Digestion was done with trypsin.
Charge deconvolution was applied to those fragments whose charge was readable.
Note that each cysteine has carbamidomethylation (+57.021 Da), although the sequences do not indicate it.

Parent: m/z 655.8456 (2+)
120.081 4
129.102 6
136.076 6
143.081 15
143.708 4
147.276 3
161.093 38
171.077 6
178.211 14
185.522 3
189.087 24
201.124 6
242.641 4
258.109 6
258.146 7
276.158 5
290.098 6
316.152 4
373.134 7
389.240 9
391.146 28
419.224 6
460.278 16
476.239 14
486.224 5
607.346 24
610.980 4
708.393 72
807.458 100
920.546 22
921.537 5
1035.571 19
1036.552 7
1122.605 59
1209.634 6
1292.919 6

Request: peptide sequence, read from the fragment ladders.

Precursor m/z 655.8456, charge 2+, neutral mass 1309.677 Da.

y series | from C-terminus | start H2O + H+ (19.018):
y2 276.158: +257.140 = a gap (could be E + K, or R + T, in either order)
y3 389.240: +113.082 = L/I
y4 460.278: +71.038 = A
y5 607.346: +147.068 = F
y6 708.393: +101.047 = T
y7 807.458: +99.065 = V
y8 920.546: +113.088 = L/I
y9 1035.571: +115.025 = D
y10 1122.605: +87.034 = S
y11 1209.634: +87.029 = S
Beyond the last y ion, up to the whole peptide (MH+): 101.05 = T

b fragments, read from the N-terminus, starting with one proton (1.007):
b2 189.087: +188.080 = a gap (could be G + M, or S + T, in either order)
b4 391.146: +202.059 = a gap (could be A + M, or D + S, in either order)

Sequence with mass gaps: TSSDLVTFAL[gap 257.140]. Mass does not tell L from I, so L stands for either.

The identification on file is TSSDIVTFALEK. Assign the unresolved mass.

- EK: calculated 257.138, observed 257.140
Its calculated mass is 1309.677 Da, and the precursor gives 1309.677.

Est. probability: 99%
Interpreted peaks: 276.16 -> y2 | 389.24 -> y3 | 460.28 -> y4 | 607.35 -> y5 | 708.39 -> y6 | 807.46 -> y7 | 920.55 -> y8 | 1035.57 -> y9 | 1122.61 -> y10 | 1209.63 -> y11 | 189.09 -> b2 | 391.15 -> b4 | 129.10 -> y1-H2O | 258.15 -> y2-H2O | 171.08 -> b2-H2O | 258.11 -> b3-H2O | 373.13 -> b4-H2O | 486.22 -> b5-H2O | 161.09 -> a2 | 201.12 -> VT internal | 290.10 -> SSD internal | 316.15 -> SDI internal | 120.08 -> imm(F)